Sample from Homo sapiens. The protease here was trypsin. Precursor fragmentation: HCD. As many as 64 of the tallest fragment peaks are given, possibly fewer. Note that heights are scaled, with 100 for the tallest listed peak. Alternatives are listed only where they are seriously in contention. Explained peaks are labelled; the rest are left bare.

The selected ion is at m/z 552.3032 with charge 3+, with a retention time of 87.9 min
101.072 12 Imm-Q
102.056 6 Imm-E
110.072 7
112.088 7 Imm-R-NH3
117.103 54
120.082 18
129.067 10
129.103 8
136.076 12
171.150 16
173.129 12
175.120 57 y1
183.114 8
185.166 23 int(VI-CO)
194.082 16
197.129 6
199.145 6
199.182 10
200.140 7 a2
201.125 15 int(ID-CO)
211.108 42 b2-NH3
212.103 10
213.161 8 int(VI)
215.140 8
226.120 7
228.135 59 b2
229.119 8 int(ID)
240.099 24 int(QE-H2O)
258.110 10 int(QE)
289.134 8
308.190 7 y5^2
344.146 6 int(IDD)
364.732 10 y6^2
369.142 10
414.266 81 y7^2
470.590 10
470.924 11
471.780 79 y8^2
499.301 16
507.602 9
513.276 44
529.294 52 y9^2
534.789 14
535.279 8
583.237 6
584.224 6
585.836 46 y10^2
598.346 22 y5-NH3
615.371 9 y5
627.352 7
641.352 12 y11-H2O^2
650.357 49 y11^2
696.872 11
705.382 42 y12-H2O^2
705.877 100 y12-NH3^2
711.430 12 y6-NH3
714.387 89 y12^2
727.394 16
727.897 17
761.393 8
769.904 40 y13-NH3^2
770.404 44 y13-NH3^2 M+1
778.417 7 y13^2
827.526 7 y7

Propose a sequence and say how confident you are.
VQQEIDDVIGQVRR
Match probability: 0.99
Close rivals: none

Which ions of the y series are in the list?
y1, y5, y6, y7, y8, y9, y10, y11, y12 and y13.

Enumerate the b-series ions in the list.
b2.

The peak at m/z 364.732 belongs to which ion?
The identity of the m/z 364.732 peak is y6^2: the last 6 residues (IGQVRR), charge 2+.